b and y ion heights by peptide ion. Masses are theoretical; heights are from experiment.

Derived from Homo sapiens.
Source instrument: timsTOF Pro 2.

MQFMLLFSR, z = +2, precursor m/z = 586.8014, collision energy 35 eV
260.11	583	b2
409.22	460	y3
522.30	699	y4
635.39	592	y5
766.43	336	y6
913.50	999	y7
1041.56	362	y8

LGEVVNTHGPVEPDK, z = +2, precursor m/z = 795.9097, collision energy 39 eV
300.16	754	b3
359.19	999	y3
399.22	490	b4
488.24	343	y4
498.29	607	b5
612.34	313	b6
684.36	421	y6
713.38	656	b7
741.38	578	y7
850.44	637	b8
878.44	607	y8
907.46	382	b9
979.48	108	y9
1093.53	558	y10
1103.58	245	b11
1192.60	421	y11
1232.63	372	b12
1291.66	294	y12

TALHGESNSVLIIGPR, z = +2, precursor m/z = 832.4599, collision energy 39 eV
286.18	890	b3
329.19	999	y3
423.24	771	b4
442.28	836	y4
480.26	684	b5
555.36	597	y5
854.55	391	y8
968.59	912	y9
996.47	195	b10
1055.62	478	y10
1109.56	554	b11
1241.68	434	y12
1392.75	423	b14

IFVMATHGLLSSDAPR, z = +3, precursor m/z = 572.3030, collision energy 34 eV
261.16	417	b2
272.17	275	y2
343.21	607	y3
373.20	307	y7++
458.24	210	y4
458.25	142	y9++
526.78	352	y10++
542.30	146	b10++
545.27	235	y5
577.30	283	y11++
612.82	429	y12++
632.30	384	y6
678.34	453	y13++
727.87	429	y14++
745.38	210	y7
800.41	202	b7
801.41	142	y15++
857.43	113	b8
858.47	267	y8
915.49	999	y9
970.52	194	b9
1052.55	158	y10
1153.60	174	y11
1224.63	368	y12
1355.67	404	y13

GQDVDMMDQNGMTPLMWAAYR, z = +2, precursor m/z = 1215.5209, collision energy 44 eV
301.11	805	b3
409.22	708	y3
480.26	486	y4
646.25	333	b6
777.29	624	b7
797.38	999	y6
1007.51	583	y8
1108.56	250	y9
1134.42	833	b10
1296.62	458	y11

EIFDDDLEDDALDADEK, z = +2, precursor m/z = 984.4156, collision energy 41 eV
391.18	730	y3
462.22	666	y4
577.25	602	y5
620.26	807	b5
690.33	794	y6
735.28	115	b6
761.37	692	y7
848.37	461	b7
876.39	256	y8
977.41	640	b8
991.42	525	y9
1092.44	999	b9
1120.46	141	y10
1348.58	256	y12
1578.63	410	y14

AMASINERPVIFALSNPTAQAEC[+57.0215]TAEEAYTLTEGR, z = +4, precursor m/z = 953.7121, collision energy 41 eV
361.18	78	y3
455.74	819	y8++
462.23	336	y4
485.74	94	b9++
535.28	999	b10++
575.31	273	y5
588.28	460	b6
591.82	843	b11++
665.35	609	b12++
670.82	382	y12++
676.36	741	y6
700.87	804	b13++
757.41	757	b14++
800.93	460	b15++
839.43	484	y7
857.95	390	b16++
873.42	304	b8
910.46	86	y8
1039.51	601	y9
1049.47	507	y19++
1069.55	70	b10
1156.59	328	b22++
1168.55	460	y10
1182.63	101	b11
1239.59	180	y11
1340.63	531	y12
1400.74	414	b13

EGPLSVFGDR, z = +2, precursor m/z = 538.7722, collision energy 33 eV
284.12	289	b3
290.15	398	y2
347.17	453	y3
494.24	780	y4
593.30	554	y5
680.34	999	y6
793.42	328	y7
890.47	312	y8

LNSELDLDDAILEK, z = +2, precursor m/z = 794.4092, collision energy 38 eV
228.13	999	b2
276.16	849	y2
444.21	599	b4
502.32	712	y4
688.39	649	y6
803.41	137	y7
916.50	749	y8
1031.53	924	y9
1144.61	749	y10
1360.68	300	y12